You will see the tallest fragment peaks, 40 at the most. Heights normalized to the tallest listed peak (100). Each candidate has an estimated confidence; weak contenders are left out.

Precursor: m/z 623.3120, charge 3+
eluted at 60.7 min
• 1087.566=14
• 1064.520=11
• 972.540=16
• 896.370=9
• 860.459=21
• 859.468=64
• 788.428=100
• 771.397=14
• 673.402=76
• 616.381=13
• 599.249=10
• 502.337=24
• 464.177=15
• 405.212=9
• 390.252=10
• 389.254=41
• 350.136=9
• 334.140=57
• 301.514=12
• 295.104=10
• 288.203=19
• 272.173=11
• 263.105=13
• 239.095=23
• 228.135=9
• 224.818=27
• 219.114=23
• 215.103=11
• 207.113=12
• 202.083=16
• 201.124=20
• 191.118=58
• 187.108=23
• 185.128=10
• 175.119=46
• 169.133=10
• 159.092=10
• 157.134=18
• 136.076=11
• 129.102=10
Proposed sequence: AFDVNSFDLADGNLTIR, confident
Molecular formula: C82H126N22O28; Monoisotopic mass: 1866.9112 Da; Error: +1.6 ppm; Intensity explained: 76%; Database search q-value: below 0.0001; Order not fixed by the main ion series: A1-F2, V4-F7
Fragment ions:
• 1087.566=14 "y10"
• 1064.520=11 "?"
• 972.540=16 "y9"
• 896.370=9 "b8"
• 860.459=21 "?"
• 859.468=64 "y8"
• 788.428=100 "y7"
• 771.397=14 "y7-17"
• 673.402=76 "y6"
• 616.381=13 "y5"
• 599.249=10 "?"
• 502.337=24 "y4"
• 464.177=15 "int NSFD"
• 405.212=9 "?"
• 390.252=10 "?"
• 389.254=41 "y3"
• 350.136=9 "int SFD"
• 334.140=57 "b3"
• 301.514=12 "?"
• 295.104=10 "?"
• 288.203=19 "y2"
• 272.173=11 "?"
• 263.105=13 "int FD"
• 239.095=23 "?"
• 228.135=9 "int NL"
• 224.818=27 "?"
• 219.114=23 "b2"
• 215.103=11 "int DV"
• 207.113=12 "?"
• 202.083=16 "int NS"
• 201.124=20 "?"
• 191.118=58 "a2"
• 187.108=23 "int DV-28"
• 185.128=10 "int LA"
• 175.119=46 "y1"
• 169.133=10 "?"
• 159.092=10 "?"
• 157.134=18 "int LA-28"
• 136.076=11 "?"
• 129.102=10 "?"

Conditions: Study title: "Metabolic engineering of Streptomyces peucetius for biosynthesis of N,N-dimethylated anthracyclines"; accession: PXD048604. Derived from Streptomyces peucetius subsp. caesius. The digest was prepared with trypsin. How were the spectra acquired? On Q Exactive HF, using HCD.